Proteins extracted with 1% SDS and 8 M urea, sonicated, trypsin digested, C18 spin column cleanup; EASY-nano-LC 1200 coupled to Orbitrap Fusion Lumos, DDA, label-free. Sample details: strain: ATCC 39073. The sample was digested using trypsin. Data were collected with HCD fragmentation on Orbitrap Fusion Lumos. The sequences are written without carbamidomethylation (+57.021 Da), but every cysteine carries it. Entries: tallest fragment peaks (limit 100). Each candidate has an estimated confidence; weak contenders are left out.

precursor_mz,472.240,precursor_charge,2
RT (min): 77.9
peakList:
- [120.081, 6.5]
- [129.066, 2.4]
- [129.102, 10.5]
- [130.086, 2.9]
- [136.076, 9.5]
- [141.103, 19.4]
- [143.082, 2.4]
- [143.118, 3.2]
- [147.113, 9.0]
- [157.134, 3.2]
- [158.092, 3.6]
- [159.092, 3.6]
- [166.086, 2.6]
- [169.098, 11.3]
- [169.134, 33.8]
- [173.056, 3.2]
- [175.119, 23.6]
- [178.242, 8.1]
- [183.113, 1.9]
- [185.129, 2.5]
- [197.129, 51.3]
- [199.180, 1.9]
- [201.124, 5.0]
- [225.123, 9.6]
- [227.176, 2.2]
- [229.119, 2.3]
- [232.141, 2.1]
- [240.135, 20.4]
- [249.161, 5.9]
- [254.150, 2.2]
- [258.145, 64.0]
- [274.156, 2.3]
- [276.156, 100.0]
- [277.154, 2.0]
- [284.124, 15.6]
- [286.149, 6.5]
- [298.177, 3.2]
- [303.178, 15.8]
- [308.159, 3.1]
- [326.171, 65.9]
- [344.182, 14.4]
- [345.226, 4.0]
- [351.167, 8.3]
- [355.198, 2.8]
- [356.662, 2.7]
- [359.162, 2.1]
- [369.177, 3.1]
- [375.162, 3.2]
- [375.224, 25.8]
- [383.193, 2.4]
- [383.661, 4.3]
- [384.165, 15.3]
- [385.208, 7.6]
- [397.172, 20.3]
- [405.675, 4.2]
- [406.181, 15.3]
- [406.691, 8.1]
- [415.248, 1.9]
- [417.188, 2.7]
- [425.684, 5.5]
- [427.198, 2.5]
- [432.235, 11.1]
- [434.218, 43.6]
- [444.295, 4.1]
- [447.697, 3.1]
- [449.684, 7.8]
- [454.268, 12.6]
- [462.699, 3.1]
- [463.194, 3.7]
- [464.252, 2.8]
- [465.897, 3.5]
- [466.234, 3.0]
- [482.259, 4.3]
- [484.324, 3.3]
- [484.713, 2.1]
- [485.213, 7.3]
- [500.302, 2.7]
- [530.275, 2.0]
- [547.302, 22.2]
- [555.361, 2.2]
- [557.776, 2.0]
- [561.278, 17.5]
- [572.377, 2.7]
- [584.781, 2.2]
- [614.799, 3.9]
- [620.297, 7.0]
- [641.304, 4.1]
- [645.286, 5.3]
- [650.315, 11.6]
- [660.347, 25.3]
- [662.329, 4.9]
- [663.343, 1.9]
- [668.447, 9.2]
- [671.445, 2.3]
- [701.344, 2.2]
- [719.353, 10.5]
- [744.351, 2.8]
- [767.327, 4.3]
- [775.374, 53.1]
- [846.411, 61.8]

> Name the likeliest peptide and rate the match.
(pyro)-QLGDIMQR
Estimated confidence: 90%

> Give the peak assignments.
* 175.12 = y1+
* 303.18 = y2+
* 434.22 = y3+
* 547.30 = y4+
* 274.16 = y4++
* 662.33 = y5+
* 719.35 = y6+
* 225.12 = b2+
* 397.17 = b4+
* 158.09 = y1-NH3+
* 286.15 = y2-NH3+
* 417.19 = y3-NH3+
* 530.28 = y4-NH3+
* 701.34 = y6-H2O+
* 197.13 = a2+
* 254.15 = a3+
* 369.18 = a4+

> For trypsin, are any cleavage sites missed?
Zero missed sites.

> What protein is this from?
ATP-dependent protease ATPase subunit HslU (hslU, Q2RJP5), residues 446 to 453 (other genes whose proteins hold it: 1).

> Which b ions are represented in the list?
b2 and b4.